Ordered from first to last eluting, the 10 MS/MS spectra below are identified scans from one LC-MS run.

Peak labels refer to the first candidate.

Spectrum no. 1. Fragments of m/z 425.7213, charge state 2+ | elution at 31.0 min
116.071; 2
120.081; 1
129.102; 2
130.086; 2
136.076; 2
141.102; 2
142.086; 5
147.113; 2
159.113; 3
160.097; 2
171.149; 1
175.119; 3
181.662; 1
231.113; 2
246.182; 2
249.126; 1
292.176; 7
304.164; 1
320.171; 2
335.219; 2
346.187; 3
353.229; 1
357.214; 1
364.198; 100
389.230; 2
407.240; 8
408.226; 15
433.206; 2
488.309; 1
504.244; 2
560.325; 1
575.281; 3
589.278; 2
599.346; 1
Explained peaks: y1 +K = 147.113 | b5 = 575.281 | y1-H2O = 129.102 | y1-NH3 = 130.086 | y3-H2O = 357.214
Match: M(ox)EKAVEK 0.90
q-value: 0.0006; Residues the ladder does not order: M1-V5

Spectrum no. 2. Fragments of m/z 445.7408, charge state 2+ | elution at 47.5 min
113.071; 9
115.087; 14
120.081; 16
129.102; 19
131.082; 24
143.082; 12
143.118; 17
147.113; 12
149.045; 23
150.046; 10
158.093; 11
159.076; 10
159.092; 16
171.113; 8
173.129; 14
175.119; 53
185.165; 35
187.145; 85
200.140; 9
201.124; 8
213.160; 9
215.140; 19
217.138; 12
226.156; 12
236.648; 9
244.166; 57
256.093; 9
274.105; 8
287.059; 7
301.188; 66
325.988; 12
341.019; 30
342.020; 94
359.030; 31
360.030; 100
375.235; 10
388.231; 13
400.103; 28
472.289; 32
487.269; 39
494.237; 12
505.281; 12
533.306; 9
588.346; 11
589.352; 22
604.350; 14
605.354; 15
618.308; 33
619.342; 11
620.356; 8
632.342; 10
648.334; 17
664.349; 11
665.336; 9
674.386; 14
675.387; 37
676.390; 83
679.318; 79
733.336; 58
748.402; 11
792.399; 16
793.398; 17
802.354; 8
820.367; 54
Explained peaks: y1 +R = 175.119 | y3 +VT = 375.235 | y4 +P = 472.289 | y4++ = 236.648 | y6 +EF = 748.402 | b2 +AA = 143.082 | y1-NH3 = 158.093 | a2 = 115.087 | imm(F) = 120.081
Match: AAEFPVTR 0.90
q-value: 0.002; Residues the ladder does not order: E3-F4, V6-T7
Probable co-eluting peptide: ASDMWGPK, charge 2, m/z 446.21; its peaks: y1 = 147.113 | b2 = 159.076 | y2 = 244.166 | b3 = 274.105 | y3 = 301.188 | y4 = 487.269 | y5 = 618.308 | y6 = 733.336 | y7 = 820.367

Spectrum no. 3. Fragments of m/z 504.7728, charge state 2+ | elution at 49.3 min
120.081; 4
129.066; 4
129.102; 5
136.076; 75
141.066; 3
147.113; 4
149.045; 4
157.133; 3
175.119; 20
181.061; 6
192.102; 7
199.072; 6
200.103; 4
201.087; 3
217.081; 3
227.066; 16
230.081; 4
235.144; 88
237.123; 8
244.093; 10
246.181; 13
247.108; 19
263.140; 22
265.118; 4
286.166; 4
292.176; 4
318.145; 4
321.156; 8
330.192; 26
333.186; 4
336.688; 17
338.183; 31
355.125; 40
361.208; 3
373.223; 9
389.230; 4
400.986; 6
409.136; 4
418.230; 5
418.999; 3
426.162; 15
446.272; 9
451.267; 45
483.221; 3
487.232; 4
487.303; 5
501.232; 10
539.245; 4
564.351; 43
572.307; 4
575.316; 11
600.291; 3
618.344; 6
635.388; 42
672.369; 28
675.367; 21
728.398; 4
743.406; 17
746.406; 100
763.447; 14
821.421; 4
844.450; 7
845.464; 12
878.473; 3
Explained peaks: y1 +K = 147.113 | y2 +V = 246.181 | y3 +D = 361.208 | y4 +G = 418.230 | y6 +LS = 618.344 | y7 +G = 675.367 | y7++ = 338.183 | y8 +A = 746.406 | y9 +V = 845.464 | b2 +YV = 263.140 | y1-H2O = 129.102 | y8-H2O = 728.398 | a2 = 235.144 | AG internal = 129.066 | imm(Y) = 136.076
Match: YVAGLSGDVK 0.99
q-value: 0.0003; Residues the ladder does not order: L5-S6
Probable co-eluting peptide: YTAPEISAR, charge 2, m/z 504.26; its peaks: y1 = 175.119 | b2 = 265.118 | y3 = 333.186 | y4 = 446.272 | y5 = 575.316 | y6 = 672.369 | y7 = 743.406 | y8 = 844.450

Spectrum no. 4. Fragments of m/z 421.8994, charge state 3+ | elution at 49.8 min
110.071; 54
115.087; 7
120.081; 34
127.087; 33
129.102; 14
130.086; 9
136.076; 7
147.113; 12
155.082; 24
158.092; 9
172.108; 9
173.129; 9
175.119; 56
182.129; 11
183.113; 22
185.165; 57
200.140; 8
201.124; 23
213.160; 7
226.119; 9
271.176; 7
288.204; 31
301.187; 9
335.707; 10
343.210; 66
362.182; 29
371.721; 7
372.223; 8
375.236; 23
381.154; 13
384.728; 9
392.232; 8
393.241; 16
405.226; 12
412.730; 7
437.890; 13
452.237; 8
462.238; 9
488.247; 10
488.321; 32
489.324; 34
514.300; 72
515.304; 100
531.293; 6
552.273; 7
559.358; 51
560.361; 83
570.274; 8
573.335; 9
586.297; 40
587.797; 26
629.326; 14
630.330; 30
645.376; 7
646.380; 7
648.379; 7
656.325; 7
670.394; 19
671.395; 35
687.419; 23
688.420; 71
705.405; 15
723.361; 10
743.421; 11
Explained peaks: y1 +R = 175.119 | y3 +PA = 343.210 | y3++ = 172.108 | y6 +GAD = 586.297 | y7 +H = 723.361 | y7++ = 362.182 | y9++ +SL = 462.238 | y1-NH3 = 158.092 | b9-H2O++ = 452.237 | a2 = 200.140 | HGAD internal = 381.154 | imm(H) = 110.071
Match: QVISLHGADPAR 0.90
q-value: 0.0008; Residues the ladder does not order: Q1-I3, S4-L5, G7-D9, P10-A11

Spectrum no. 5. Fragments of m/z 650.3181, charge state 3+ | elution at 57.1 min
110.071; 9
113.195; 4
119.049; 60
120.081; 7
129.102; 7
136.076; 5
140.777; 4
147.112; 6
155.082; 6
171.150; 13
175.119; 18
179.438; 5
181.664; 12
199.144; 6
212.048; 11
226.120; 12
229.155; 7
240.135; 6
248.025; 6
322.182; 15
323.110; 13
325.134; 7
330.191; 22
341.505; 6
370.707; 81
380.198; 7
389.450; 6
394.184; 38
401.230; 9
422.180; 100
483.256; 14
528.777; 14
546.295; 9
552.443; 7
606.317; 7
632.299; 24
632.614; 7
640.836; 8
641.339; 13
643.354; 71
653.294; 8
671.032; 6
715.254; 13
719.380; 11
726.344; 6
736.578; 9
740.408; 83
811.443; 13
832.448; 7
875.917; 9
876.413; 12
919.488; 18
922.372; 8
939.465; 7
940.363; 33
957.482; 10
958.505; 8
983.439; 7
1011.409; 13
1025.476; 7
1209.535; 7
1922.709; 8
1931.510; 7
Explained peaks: y1 +R = 175.119 | y5 = 546.295 | y6 +P = 643.354 | y6++ = 322.182 | y7 +P = 740.408 | y7++ = 370.707 | y8 +A = 811.443 | b2 +VV = 199.144 | b14 = 1209.535 | a2 = 171.150 | PGA internal = 226.120
Match: VVPGAPTGGDDGDAPPGNSLR 0.90
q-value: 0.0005; Residues the ladder does not order: P3-D13, G17-L20

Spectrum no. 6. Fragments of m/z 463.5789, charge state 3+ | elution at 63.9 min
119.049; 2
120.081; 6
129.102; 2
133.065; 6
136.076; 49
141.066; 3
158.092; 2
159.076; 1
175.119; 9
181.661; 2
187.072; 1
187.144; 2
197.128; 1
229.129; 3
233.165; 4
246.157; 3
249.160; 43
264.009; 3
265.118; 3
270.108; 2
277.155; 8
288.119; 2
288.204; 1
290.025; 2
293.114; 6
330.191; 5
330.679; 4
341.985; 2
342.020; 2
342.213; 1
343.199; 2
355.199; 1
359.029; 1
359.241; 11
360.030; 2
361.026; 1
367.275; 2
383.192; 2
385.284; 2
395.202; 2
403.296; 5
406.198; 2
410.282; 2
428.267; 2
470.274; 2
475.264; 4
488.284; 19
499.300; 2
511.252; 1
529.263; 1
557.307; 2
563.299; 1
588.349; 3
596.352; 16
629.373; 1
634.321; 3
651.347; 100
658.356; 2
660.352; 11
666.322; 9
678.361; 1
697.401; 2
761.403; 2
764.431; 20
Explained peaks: y1 +R = 175.119 | y2 +L = 288.204 | y4 +QM(ox) = 563.299 | y5 +P = 660.352 | y5++ = 330.679 | y6 +T = 761.403 | b2 +AD = 187.072 | b3 +T = 288.119 | b5 +IQ = 529.263 | y1-NH3 = 158.092 | y4-CH4SO = 499.300 | y5-CH4SO = 596.352 | y6-CH4SO = 697.401 | b3-H2O = 270.108 | b4-H2O = 383.192 | b5-H2O = 511.252 | a2 = 159.076
Match: ADTIQVTPQM(ox)LR 0.90
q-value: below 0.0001; Residues the ladder does not order: A1-D2, I4-Q5, Q9-M10
Probable co-eluting peptide: YLYEIAR, charge 2, m/z 464.25; its peaks: y2 = 246.157 | b2 = 277.155 | y3 = 359.241 | y4 = 488.284 | y5 = 651.347 | y6 = 764.431

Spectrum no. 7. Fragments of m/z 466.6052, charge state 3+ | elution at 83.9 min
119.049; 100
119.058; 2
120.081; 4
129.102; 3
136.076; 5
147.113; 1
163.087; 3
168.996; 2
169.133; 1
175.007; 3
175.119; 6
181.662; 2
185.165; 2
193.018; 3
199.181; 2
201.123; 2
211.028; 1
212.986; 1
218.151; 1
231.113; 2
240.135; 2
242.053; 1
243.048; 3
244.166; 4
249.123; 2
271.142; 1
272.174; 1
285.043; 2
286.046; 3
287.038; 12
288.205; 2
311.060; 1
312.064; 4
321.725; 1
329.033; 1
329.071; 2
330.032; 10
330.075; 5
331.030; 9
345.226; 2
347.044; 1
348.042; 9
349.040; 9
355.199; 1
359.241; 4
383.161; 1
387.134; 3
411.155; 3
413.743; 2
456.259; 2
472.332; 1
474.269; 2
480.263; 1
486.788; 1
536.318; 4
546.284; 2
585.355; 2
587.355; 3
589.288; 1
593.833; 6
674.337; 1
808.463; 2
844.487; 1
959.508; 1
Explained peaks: y1 +K = 147.113 | y2 +P = 244.166 | y5 +IVE = 585.355 | y8 +STA = 844.487 | b3 +AAQ = 271.142 | y1-H2O = 129.102 | y3-H2O = 355.199 | y8-H2O++ = 413.743 | b6-H2O = 536.318
Match: AAQLGLSTAIVEPK 0.90
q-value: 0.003; Residues the ladder does not order: A1-Q3, L4-L6, S7-A9, I10-E12

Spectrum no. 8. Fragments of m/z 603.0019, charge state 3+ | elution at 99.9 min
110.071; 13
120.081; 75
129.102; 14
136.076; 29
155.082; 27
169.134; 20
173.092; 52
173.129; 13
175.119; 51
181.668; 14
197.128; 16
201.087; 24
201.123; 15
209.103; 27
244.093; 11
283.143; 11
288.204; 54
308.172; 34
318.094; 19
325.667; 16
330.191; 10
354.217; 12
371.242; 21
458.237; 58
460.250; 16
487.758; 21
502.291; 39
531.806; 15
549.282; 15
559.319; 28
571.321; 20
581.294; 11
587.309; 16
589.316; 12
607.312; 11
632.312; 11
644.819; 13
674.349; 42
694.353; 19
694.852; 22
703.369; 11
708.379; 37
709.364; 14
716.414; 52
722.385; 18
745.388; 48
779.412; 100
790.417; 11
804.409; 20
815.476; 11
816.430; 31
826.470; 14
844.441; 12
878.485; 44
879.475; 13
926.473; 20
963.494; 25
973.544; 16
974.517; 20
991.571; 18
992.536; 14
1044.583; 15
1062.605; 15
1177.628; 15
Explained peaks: y1 +R = 175.119 | y3 +PV = 371.242 | y6 +LTM = 716.414 | y7 +V = 815.476 | y9 +GT = 973.544 | y10 +A = 1044.583 | b2 +PV = 197.128 | b5 +SQH = 549.282 | b6++ +T = 325.667 | b10 = 992.536 | y3-NH3 = 354.217 | b6-H2O = 632.312 | b7-H2O = 745.388 | b8-H2O = 816.430 | b10-H2O = 974.517 | b10-H2O++ = 487.758 | a2 = 169.134 | imm(H) = 110.071
Match: PVSQHTIAGTVLTMPVR 0.99
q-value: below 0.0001; Residues the ladder does not order: P1-V2, S3-H5, G9-T10, L12-M14, P15-V16
Probable co-eluting peptide: AESDDLDALVAHLPADR, charge 3, m/z 603.30; its peaks: b2 = 201.087 | y4 = 458.237 | y5 = 571.321 | y6 = 708.379 | y7 = 779.412 | y8 = 878.485 | y9 = 991.571 | y10 = 1062.605 | y11 = 1177.628

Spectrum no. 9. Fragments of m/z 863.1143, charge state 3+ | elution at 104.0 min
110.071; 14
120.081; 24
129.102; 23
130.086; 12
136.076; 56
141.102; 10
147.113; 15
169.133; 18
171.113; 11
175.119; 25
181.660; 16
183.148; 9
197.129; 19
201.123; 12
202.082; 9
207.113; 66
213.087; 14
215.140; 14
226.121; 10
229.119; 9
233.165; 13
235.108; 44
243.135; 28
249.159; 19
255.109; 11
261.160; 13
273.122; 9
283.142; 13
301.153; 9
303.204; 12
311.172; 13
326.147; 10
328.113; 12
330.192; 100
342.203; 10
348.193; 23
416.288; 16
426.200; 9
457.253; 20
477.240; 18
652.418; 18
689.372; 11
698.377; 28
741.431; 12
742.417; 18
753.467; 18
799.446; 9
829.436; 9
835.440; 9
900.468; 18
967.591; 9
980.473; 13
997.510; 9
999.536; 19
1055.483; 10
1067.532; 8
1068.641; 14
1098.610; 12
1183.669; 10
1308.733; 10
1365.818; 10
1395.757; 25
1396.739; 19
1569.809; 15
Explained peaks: y1 +K = 147.113 | y3 +GV = 303.204 | y4 +L = 416.288 | y6 +HV = 652.418 | y7 +T = 753.467 | y9 +TL = 967.591 | y10 +T = 1068.641 | y11 +D = 1183.669 | y13 +PD = 1395.757 | y13++ = 698.377 | y15 +SS = 1569.809 | b2 +AY = 235.108 | b3 +L = 348.193 | b4 +E = 477.240 | y1-H2O = 129.102 | y1-NH3 = 130.086 | y13-H2O++ = 689.372 | y20-H2O++ = 997.510 | a2 = 207.113 | ANS-H2O internal = 255.109 | ANS internal = 273.122 | NSV-H2O internal = 283.142 | NSV internal = 301.153 | PDD internal = 328.113 | LEV internal = 342.203 | imm(H) = 110.071 | imm(Y) = 136.076
Match: AYLEVAANSVSSPDDTTLTHVLGVK 0.99
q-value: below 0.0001; Residues the ladder does not order: A1-Y2, V5-V10, P13-D14, T17-L18, H20-V21, G23-V24

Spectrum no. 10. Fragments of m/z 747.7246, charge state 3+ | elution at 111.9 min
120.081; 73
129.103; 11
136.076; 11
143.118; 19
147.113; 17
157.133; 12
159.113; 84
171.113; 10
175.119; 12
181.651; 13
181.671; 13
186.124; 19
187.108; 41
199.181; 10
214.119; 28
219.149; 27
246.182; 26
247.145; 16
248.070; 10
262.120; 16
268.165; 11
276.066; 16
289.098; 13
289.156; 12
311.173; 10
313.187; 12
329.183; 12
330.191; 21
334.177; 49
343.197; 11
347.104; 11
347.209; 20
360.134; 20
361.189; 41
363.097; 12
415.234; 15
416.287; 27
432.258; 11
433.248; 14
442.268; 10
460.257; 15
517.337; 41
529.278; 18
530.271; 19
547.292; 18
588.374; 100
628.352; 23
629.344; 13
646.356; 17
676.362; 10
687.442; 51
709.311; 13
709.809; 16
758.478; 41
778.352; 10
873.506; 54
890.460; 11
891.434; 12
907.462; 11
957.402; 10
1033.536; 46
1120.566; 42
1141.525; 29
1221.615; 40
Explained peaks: y1 +K = 147.113 | y2 +V = 246.182 | y4 +GI = 416.287 | y5 +T = 517.337 | y6 +A = 588.374 | y7 +V = 687.442 | y8 +A = 758.478 | y9 +D = 873.506 | y10 +C(cam) = 1033.536 | y11 +S = 1120.566 | y12 +T = 1221.615 | b2 +SV = 187.108 | b3 +F = 334.177 | b4 +V = 433.248 | b5 +N = 547.292 | b6 +V = 646.356 | b9 +FGG = 907.462 | y1-H2O = 129.103 | b4-H2O = 415.234 | b5-H2O = 529.278 | b6-H2O = 628.352 | a2 = 159.113 | GI-CO internal = 143.118 | GI internal = 171.113 | VN-CO internal = 186.124 | VN internal = 214.119 | VF-CO internal = 219.149 | VF internal = 247.145 | SC(cam) internal = 248.070 | FGG internal = 262.120 | C(cam)D internal = 276.066 | VNV internal = 313.187 | GGIT internal = 329.183 | AVAT internal = 343.197 | C(cam)DA internal = 347.104 | FVN internal = 361.189 | SC(cam)D internal = 363.097 | VFVN internal = 460.257 | imm(F) = 120.081
Match: SVFVNVFGGITSC(cam)DAVATGIVK 0.99
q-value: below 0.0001; Residues the ladder does not order: S1-V2, F7-G9, G19-I20

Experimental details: The biological material was derived from Mycobacterium tuberculosis H37Rv. The protease here was trypsin. MS instrument: Orbitrap Eclipse.